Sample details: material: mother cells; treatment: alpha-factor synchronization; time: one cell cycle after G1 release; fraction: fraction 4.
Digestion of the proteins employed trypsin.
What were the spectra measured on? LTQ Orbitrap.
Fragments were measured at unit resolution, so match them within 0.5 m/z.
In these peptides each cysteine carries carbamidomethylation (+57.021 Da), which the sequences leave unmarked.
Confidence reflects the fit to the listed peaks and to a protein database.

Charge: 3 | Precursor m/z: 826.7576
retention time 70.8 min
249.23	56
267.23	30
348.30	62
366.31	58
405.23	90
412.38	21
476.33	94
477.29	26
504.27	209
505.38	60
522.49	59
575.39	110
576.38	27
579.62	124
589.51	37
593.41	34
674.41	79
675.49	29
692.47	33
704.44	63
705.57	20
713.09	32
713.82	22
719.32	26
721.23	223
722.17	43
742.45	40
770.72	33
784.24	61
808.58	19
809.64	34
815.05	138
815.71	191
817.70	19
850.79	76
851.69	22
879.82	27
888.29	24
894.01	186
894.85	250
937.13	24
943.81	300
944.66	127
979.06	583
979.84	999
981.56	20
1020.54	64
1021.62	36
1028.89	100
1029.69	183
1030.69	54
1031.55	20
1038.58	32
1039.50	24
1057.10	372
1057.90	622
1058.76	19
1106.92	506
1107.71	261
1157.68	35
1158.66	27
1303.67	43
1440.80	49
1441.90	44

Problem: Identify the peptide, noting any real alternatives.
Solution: EHVGVAVSCVPADKPLDDELLSK (99%)

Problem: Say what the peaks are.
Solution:
b2-H2O+	249.23
b2+	267.23
b3-H2O+	348.30
b3+	366.31
b4-H2O+	405.23
b5-H2O+	504.27
b5-H2O+ M+1	505.38
b6-H2O+	575.39
b6-H2O+ M+1	576.38
y10++	579.62
y5+	589.51
b6+	593.41
b7-H2O+	674.41
b7-H2O+ M+1	675.49
b7+	692.47
y6+	704.44
y6+ M+1	705.57
y13++	721.23
y14++	770.72
b17++	888.29
y16++	894.01
y17++	943.81
y18++	979.06
b10-H2O+	1020.54
b10-H2O+ M+1	1021.62
y19++	1028.89
y9+	1029.69
y9+ M+1	1030.69
b10+	1038.58
b10+ M+1	1039.50
y20++	1057.10
b20-H2O++ or b20-NH3++	1057.90
y21++	1106.92
y10+	1157.68
y10+ M+1	1158.66
b13-H2O+	1303.67
y13+	1440.80
y13+ M+1	1441.90

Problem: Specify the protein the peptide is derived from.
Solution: Pentafunctional AROM polypeptide (ARO1, P08566), residues 1490 to 1512.

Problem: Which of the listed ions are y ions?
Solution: y5, y6, y9, y10, y13, y14, y16, y17, y18, y19, y20 and y21.

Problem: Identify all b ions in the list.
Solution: b2, b3, b6, b7, b10 and b17.